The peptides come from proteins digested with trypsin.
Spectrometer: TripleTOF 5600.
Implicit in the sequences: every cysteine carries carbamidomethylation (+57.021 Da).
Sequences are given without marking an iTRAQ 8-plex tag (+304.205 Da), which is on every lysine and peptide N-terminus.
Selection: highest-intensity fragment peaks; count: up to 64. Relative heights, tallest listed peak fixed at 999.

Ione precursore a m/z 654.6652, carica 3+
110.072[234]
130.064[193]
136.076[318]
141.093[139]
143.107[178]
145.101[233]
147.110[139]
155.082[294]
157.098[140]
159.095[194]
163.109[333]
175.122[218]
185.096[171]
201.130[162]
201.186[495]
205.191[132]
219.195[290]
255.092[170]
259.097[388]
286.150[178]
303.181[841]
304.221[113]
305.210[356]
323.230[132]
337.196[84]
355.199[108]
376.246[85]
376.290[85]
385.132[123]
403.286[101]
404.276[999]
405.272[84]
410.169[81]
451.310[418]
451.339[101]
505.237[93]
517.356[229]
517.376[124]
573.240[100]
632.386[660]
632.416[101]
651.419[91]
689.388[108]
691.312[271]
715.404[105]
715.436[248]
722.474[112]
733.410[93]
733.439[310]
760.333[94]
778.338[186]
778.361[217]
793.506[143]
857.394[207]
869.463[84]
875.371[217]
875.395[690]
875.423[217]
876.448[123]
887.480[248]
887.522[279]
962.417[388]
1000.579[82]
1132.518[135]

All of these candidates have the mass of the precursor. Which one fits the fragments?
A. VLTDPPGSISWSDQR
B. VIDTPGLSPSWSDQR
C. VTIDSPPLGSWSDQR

The answer is B. Matched b and y fragment ions: 8 for A, 13 for B and 6 for C.

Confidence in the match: confident, 99%
Peak assignments:
303.181 y2
505.237 y4
691.312 y5
778.338 y6
875.395 y7
962.417 y8
1132.518 y10
404.276 b1
517.356 b2
632.386 b3
733.439 b4
887.522 b6
1000.579 b7
286.150 y2-17
760.333 y6-18
857.394 y7-18
715.436 b4-18
376.290 a1
305.210 cleaved tag